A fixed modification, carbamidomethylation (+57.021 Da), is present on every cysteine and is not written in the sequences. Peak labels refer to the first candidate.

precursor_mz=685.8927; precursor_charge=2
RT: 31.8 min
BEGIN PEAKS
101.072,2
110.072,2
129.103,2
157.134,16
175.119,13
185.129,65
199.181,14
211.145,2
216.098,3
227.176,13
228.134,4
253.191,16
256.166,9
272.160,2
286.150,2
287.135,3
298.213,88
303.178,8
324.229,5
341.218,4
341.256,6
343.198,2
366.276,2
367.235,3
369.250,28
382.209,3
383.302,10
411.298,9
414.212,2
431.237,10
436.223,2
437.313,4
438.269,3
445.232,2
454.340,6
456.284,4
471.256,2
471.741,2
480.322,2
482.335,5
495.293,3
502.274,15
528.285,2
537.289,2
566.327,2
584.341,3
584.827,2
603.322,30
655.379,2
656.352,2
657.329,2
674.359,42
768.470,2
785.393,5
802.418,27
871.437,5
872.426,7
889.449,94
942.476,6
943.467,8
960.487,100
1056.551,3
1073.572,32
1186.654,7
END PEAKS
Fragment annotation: 175.119 y1 +R | 303.178 y2 +Q | 431.237 y3 +Q | 502.274 y4 +A | 603.322 y5 +T | 674.359 y6 +A | 802.418 y7 +Q | 889.449 y8 +S | 445.232 y8++ | 960.487 y9 +A | 1073.572 y10 +L | 537.289 y10++ | 1186.654 y11 +L | 185.129 b2 +LA | 298.213 b3 +L | 411.298 b4 +L | 482.335 b5 +A | 768.470 b8 +SQA | 286.150 y2-NH3 | 414.212 y3-NH3 | 656.352 y6-H2O | 657.329 y6-NH3 | 785.393 y7-NH3 | 871.437 y8-H2O | 872.426 y8-NH3 | 436.223 y8-H2O++ | 942.476 y9-H2O | 943.467 y9-NH3 | 471.741 y9-H2O++ | 1056.551 y10-NH3 | 528.285 y10-H2O++ | 584.827 y11-H2O++ | 157.134 a2 | 383.302 a4 | 454.340 a5 | 199.181 internal LL-CO | 216.098 internal SQ | 227.176 internal LL | 272.160 internal LAS | 287.135 internal ASQ | 369.250 internal ALLA | 101.072 immonium Q
Sequence: LALLASQATAQQR
Reliability: 99%
Formula: C58H103N19O19; Intensity explained: 89%; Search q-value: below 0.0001; From protein: Insecticidal toxin complex protein TccB (GPY51_13265, A0A6L9JTC1); Position in protein: 1118-1130; Protein's organism: Photorhabdus laumondii; Precursor neutral mass: 1369.771 Da; Order not shown by the fragments: L1-A2

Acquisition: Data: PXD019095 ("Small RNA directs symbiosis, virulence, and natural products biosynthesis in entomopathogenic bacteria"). Origin (species): Photorhabdus laumondii. The proteins had been digested by trypsin. Spectrometer: Q Exactive.